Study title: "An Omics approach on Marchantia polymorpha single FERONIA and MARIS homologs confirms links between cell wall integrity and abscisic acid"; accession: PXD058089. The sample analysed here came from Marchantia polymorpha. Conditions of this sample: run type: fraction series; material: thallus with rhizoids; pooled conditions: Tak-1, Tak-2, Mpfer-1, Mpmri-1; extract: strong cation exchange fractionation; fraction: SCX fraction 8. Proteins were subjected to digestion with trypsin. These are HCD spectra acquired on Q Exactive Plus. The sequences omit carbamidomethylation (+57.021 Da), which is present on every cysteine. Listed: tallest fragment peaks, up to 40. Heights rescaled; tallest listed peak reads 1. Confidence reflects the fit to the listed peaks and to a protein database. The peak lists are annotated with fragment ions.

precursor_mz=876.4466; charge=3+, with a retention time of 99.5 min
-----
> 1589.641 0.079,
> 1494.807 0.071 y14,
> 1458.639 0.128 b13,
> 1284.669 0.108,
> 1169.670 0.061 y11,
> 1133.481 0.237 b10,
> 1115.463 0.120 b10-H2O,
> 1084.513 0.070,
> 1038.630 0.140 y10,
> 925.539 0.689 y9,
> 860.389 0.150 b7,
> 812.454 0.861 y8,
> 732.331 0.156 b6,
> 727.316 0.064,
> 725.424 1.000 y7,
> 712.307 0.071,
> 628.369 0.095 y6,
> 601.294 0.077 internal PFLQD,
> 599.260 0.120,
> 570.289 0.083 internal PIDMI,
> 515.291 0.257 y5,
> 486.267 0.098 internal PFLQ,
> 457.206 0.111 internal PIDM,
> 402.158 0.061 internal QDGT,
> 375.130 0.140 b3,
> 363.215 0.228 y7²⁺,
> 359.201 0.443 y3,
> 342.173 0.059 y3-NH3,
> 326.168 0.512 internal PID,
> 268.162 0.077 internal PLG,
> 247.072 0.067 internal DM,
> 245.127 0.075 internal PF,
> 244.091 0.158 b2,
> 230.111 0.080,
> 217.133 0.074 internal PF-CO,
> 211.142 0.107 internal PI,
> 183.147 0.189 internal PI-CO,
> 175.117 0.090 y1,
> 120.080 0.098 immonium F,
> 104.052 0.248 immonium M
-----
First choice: QDMPFLQDGTPIDMILSPLGVPSR
Confidence in the match: 0.99
Mods: none
Formula: C116H187N29O36S2
Monoisotopic mass: 2626.3135 Da
Error: +1.7 ppm
Intensity explained: 92%
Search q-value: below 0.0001
Precursor neutral mass: 2626.318 Da